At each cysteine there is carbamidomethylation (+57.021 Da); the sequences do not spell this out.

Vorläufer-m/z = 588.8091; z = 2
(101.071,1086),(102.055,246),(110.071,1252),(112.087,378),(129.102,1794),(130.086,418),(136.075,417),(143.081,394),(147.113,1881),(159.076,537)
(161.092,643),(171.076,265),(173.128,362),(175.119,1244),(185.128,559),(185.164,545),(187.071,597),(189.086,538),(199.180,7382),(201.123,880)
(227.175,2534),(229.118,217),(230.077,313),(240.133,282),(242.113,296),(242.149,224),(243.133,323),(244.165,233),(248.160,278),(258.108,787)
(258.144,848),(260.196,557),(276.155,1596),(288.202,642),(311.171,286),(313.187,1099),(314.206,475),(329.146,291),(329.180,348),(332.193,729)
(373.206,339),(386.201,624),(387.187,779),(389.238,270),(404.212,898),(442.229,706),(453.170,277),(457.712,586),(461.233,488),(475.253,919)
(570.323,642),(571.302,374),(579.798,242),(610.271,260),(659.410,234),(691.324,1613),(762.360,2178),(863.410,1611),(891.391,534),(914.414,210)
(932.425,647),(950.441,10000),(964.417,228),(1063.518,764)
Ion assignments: 101.071 is immonium Q | 102.055 is immonium E | 129.102 is y1-H2O | 130.086 is y1-NH3 | 147.113 is y1 | 159.076 is internal EG-CO | 161.092 is internal ST-CO | 171.076 is internal ST-H2O | 173.128 is internal LS-CO | 187.071 is internal EG | 189.086 is internal ST | 199.180 is a2 | 201.123 is internal LS | 227.175 is b2 | 258.144 is y2-NH3 | 314.206 is b3 | 332.193 is y3 | 373.206 is internal LSTA | 461.233 is y4 | 579.798 is p-H2O++ | 691.324 is y6 | 762.360 is y7 | 863.410 is y8 | 932.425 is y9-H2O | 950.441 is y9 | 1063.518 is y10
Putative IDs:
1. LLSTATEEGQK (near certain)
Mods: none | Chemical formula: C49H85N13O20 | Calculated monoisotopic mass: 1175.6034 Da | Explained intensity: 66% | Cleavages seen: 8 of 10 | Order not fixed by the main ion series: T6-E7, G9-Q10

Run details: The sample was taken from Nicotiana benthamiana. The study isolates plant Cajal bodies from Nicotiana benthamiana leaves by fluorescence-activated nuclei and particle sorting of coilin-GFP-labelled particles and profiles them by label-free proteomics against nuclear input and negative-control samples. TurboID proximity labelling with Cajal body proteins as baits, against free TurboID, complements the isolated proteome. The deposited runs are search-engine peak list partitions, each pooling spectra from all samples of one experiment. Recorded for this sample: material: leaf nuclear fractions and isolated Cajal bodies; extract: fluorescence-activated sorted nuclei and particles, crosslink reversed; method: label-free, Orbitrap Exploris 480, top20 HCD; pooled peak list. Digestion enzyme: trypsin. Processing: isotope clusters collapsed and converted to charge 1; other peaks left as measured.